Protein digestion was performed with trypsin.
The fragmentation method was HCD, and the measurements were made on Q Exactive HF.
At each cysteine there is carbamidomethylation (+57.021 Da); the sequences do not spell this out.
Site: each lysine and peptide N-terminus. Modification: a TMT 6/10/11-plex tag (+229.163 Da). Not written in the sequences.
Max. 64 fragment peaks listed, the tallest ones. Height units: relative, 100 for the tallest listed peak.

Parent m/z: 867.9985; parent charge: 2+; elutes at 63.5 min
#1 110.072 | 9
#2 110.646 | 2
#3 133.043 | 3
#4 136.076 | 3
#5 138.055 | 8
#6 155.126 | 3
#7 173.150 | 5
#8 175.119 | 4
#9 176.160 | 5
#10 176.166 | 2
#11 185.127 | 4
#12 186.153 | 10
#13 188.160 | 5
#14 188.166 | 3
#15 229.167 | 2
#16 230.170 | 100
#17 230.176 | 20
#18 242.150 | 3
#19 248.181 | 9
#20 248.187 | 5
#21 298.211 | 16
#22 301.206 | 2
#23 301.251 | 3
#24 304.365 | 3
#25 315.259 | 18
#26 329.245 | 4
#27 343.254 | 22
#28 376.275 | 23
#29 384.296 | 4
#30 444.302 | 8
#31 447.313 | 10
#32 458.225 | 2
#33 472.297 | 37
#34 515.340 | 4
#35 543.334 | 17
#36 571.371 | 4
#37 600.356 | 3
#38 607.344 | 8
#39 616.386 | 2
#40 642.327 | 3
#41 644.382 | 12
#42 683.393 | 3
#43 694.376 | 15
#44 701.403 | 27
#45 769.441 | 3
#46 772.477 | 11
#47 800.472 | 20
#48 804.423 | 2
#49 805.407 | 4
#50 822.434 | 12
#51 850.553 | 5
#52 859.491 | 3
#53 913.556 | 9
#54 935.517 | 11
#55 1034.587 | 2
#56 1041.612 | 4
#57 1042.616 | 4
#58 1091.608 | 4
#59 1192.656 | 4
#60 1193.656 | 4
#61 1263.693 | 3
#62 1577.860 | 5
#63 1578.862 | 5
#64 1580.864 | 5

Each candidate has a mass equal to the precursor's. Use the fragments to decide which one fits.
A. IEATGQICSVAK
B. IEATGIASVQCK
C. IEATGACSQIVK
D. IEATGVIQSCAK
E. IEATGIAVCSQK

The answer is D.

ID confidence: almost certain
Annotated peaks:
133.043: imm C(cam)
230.170: tag ion
242.150: int IQ
315.259: a1
343.254: b1
376.275: y1
444.302: a2
447.313: y2
472.297: b2
515.340: a3
543.334: b3
607.344: y3
616.386: a4
644.382: b4
683.393: b5-18
694.376: y4
701.403: b5
772.477: a6
800.472: b6
804.423: y5-18
805.407: y5-17
822.434: y5
913.556: b7
935.517: y6
1034.587: y7
1041.612: b8
1042.616: b8 13C
1091.608: y8
1192.656: y9
1193.656: y9 13C
1263.693: y10